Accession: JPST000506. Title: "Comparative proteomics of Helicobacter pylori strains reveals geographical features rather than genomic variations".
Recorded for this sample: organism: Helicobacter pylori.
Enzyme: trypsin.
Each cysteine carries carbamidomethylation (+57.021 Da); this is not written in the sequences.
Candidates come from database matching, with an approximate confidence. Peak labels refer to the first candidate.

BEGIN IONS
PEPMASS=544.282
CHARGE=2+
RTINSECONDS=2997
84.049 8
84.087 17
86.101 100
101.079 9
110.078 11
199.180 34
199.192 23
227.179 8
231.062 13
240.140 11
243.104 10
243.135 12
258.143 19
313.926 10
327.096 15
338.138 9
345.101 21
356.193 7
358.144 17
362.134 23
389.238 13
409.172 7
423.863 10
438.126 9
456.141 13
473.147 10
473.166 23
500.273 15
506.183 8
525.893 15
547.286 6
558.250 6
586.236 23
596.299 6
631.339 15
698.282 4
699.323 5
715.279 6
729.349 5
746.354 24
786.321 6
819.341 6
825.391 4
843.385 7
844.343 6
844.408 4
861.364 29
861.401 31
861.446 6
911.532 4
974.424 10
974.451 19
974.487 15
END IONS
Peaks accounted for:
389.238	y3 +LEK
631.339	y5 +NQ
746.354	y6 +D
861.401	y7 +D
974.487	y8 +L
227.179	b2 +IL
699.323	b6
258.143	y2-H2O
500.273	y4-NH3
729.349	y6-NH3
843.385	y7-H2O
199.180	a2
345.101	DDN internal
356.193	NQL internal
Possible identities: {"ILDDNQLEK": "very high"}
Monoisotopic mass: 1086.5557 Da
Intensity explained: 29%
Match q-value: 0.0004
From protein: AAA family ATPase (EGW01_00280, A0A3N5CPK3)
Residues: 218-226
Order not shown by the fragments: N5-Q6, L7-K9